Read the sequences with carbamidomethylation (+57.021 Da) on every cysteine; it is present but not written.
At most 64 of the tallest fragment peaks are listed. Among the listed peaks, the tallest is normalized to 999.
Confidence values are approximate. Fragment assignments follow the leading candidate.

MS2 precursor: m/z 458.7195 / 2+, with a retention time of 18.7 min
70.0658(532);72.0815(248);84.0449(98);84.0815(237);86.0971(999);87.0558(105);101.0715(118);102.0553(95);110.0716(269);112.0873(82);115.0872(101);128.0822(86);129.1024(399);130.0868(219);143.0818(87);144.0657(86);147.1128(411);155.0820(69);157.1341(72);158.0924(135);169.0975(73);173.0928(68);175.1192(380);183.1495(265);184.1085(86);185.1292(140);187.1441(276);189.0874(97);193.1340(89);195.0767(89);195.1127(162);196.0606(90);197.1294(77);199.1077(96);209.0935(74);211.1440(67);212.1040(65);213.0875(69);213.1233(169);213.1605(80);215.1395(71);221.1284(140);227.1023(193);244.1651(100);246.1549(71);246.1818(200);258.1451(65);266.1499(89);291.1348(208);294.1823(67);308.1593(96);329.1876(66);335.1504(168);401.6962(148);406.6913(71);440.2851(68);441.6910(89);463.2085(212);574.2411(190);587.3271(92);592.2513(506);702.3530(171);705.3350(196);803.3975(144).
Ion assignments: 86.0971 is Imm-L/I | 70.0658 is Imm-P | 592.2513 is y4 | 175.1192 is y1 | 463.2085 is y3 | 705.3350 is y5 | 574.2411 is y4-H2O | 335.1504 is y2 | 401.6962 is y6++ | 158.0924 is y1-NH3 | 101.0715 is Imm-Q | 87.0558 is a1 | 84.0449 is Imm-E-H2O | 308.1593 is b3-NH3 | 102.0553 is Imm-E | 195.0767 is b2-NH3 | 184.1085 is a2 | 112.0873 is Imm-R-NH3 | 212.1040 is b2
Best candidate: NPIEQCR (near certain, 99%)
Modifications: only the fixed ones
Molecular formula: C36H61N13O13S
Monoisotopic mass: 915.4233 Da
Error: +1.3 ppm
Bond coverage: 6 of 6
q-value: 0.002
Protein match: Protein cornichon homolog 1 (cni-1, Q22361)
Location: 40-46
Organism: Caenorhabditis elegans
Neutral mass: 915.424 Da
Order not fixed by the main ion series: none

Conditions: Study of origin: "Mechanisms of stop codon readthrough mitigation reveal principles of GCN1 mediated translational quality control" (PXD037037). The study covers Caenorhabditis elegans and Homo sapiens. enzyme=trypsin. Setup: Q Exactive HF, HCD.